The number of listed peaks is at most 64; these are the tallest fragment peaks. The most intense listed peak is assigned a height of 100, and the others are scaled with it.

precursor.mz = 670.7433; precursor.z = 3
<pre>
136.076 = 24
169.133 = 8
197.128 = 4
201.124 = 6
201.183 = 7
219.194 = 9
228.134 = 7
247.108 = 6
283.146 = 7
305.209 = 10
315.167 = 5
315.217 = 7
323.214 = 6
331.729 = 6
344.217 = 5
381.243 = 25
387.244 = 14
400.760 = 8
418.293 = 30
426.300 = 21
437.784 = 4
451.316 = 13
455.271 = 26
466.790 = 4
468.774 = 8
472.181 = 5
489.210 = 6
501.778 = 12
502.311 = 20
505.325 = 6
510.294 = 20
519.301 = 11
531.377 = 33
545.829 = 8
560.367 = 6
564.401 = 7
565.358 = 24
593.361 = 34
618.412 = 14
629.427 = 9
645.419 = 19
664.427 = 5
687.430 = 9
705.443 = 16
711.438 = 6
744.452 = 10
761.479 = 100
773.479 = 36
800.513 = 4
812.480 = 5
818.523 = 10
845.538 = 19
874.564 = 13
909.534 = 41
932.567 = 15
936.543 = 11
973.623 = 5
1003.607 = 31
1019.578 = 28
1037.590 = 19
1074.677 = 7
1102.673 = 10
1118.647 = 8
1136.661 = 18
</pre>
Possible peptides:
#1 (itraq8)-LINQYTVLPVK(itraq8)N [0.99]
PTMs: an iTRAQ 8-plex tag on the N-terminus and an iTRAQ 8-plex tag on K11
Precursor mass error: -2.7 ppm
Explained intensity: 50%
Cleavages seen: 10 of 11
From protein: ATP-dependent zinc metalloprotease FtsH (ftsH, A0A6B9XNC3)
Organism: Phaeodactylum tricornutum
Residues the ladder does not order: K11-N12
Marked peaks: [(761.479, "y4"), (773.479, "b4"), (531.377, "b2"), (418.293, "b1"), (1019.578, "b6-H2O"), (381.243, "y4++"), (136.076, "imm(Y)"), (565.358, "y2"), (1037.590, "b6"), (645.419, "b3"), (1136.661, "b7"), (874.564, "y5"), (936.543, "b5"), (305.209, "cleaved tag"), (744.452, "y4-NH3"), (629.427, "internal PVK(itraq8)"), (1118.647, "b7-H2O"), (169.133, "internal PV-CO"), (1074.677, "y7"), (228.134, "internal IN"), (201.124, "internal TV"), (973.623, "y6"), (664.427, "y3"), (197.128, "internal PV"), (437.784, "y5++")]

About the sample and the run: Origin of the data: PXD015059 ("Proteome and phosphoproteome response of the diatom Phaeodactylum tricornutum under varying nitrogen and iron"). The specimen is from Phaeodactylum tricornutum. Protease used: trypsin. MS used: LTQ Orbitrap Velos.